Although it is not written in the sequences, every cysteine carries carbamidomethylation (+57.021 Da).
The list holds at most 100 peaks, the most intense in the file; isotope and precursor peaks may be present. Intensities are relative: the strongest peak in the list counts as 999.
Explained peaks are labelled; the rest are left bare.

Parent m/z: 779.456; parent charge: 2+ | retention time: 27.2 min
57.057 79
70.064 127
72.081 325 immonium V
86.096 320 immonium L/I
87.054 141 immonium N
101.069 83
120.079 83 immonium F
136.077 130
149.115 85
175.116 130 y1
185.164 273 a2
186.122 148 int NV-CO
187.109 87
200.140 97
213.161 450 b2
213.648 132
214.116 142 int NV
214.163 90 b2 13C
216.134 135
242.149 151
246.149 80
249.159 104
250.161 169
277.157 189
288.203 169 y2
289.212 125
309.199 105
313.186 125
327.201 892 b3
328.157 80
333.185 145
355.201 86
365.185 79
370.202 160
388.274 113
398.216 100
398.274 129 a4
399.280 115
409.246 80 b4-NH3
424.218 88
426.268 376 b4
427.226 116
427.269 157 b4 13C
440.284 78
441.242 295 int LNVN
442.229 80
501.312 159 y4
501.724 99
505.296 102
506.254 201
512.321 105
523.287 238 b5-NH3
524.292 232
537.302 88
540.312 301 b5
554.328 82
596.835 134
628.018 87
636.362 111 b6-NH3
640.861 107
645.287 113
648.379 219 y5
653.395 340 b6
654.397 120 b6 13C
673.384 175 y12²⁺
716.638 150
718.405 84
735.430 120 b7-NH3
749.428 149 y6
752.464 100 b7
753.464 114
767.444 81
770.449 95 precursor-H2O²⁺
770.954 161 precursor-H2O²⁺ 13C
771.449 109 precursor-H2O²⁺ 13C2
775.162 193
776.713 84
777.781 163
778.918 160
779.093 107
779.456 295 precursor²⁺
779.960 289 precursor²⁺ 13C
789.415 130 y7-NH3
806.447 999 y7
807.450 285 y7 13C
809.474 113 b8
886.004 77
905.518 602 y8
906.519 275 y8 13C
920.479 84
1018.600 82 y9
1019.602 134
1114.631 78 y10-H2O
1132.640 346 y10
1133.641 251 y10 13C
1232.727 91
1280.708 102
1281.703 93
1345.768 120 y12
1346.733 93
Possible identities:
#1 VLNVNLVGTFNVIR (confident)
Calculated mass: 1556.9039 Da
Share of listed intensity explained: 62%
Cleavages seen: 11 of 13
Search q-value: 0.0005
Protein's organism: Equus caballus
Neutral mass: 1556.897 Da
Residues whose order the peaks leave open: V1-L2, N11-V12

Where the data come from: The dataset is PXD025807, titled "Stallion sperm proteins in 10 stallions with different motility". Sampled organism(s): Equus caballus. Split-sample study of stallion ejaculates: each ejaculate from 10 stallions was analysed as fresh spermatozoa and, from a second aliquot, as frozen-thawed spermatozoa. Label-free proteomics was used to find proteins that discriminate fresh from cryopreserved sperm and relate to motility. Conditions of this sample: material: spermatozoa; method: reversed-phase UHPLC, positive ESI, Q-TOF, auto MS/MS, label-free. Digestion was done with trypsin. Ions fragmented via CID.